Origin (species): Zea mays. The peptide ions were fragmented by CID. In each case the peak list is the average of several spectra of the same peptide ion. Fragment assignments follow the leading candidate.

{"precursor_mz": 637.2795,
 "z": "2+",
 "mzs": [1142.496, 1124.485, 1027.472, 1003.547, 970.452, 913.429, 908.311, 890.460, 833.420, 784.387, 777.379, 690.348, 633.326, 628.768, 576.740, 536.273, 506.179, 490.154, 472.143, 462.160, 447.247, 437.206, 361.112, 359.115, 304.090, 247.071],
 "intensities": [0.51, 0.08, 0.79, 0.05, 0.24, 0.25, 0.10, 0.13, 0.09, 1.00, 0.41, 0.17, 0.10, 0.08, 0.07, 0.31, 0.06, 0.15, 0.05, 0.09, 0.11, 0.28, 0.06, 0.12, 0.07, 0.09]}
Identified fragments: b2 247.071; b3 304.090; int(DGGE) 359.115; b4 361.112; y3 437.206; a5 462.160; b5-H2O 472.143; b5 490.154; y4 536.273; y6 784.387; y7 913.429; y8 970.452; y9 1027.472; y10-H2O 1124.485; y10 1142.496
Call: MDGGEFTVFDR (0.99)
Mods: none
Formula: C55H80N14O19S
Calculated mass: 1272.5445 Da
Cleavages seen: 7 of 10